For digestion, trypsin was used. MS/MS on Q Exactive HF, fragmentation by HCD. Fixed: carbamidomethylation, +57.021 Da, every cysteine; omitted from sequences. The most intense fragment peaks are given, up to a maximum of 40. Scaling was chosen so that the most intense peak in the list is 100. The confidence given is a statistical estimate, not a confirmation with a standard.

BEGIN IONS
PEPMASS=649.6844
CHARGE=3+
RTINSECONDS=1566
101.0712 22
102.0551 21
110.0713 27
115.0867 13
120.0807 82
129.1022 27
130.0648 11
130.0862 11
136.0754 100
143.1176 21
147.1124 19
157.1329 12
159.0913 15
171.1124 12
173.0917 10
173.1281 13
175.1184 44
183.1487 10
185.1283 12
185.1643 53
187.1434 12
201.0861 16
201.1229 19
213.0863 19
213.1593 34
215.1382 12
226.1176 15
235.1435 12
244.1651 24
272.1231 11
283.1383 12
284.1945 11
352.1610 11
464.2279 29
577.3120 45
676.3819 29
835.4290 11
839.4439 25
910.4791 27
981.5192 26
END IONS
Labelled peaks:
- y1, 175.1184
- y4, 464.2279
- y5, 577.3120
- y6, 676.3819
- y7, 839.4439
- y8, 910.4791
- y9, 981.5192
- b2, 213.1593
- b3, 284.1945
- b9-18, 835.4290
- a2, 185.1643
- int. IA-28, 157.1329
- int. AE-28, 173.0917
- int. SI-28, 173.1281
- int. IA, 185.1283
- int. AE, 201.0861
- int. SI, 201.1229
- int. PQ, 226.1176
- int. AEA, 272.1231
- int. PQG, 283.1383
- imm(Q), 101.0712
- imm(E), 102.0551
- imm(Y), 136.0754
Best candidate: VIAEAPQGSIAAYVISMAR
Estimated confidence: almost certain, 99%
Elemental formula: C86H143N23O26S; Precursor error: +0.9 ppm; Matched intensity: 64%; Cleavages seen: 9 of 18; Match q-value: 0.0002; Residues whose order the peaks leave open: V1-I2, E4-I10, S16-A18